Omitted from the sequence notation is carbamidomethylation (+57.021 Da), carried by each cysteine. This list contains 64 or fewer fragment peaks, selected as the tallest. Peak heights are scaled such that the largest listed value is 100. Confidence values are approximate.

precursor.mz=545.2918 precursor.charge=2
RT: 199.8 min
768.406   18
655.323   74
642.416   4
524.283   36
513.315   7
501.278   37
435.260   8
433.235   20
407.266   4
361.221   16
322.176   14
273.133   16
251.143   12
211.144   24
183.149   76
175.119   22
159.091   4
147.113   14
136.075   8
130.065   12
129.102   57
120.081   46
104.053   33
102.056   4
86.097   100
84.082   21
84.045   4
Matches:
1. (pyro)-QLPIMYSVR [high]
Mods: cyclisation to pyroglutamate on the N-terminus; Formula: C50H80N12O13S; Cleavages seen: 6 of 8; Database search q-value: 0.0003
Matched peaks: 84.045: a1, 86.097: imm(L/I), 104.053: imm(M), 136.075: imm(Y), 175.119: y1, 183.149: internal LP-CO, 211.144: internal LP, 322.176: b3, 361.221: y3, 407.266: a4, 433.235: y7++, 435.260: b4, 524.283: y4, 655.323: y5, 768.406: y6

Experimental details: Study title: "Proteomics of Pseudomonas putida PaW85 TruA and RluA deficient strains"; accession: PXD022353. Taxon: Pseudomonas putida KT2440. Sample details: strain: PaW85 (KT2440 isogenic); material: whole cells; genotype: rluA deletion; medium: M9 glucose + casamino acids; time: mid-log phase. Peptides were generated by digestion with trypsin. Source instrument: LTQ Orbitrap XL.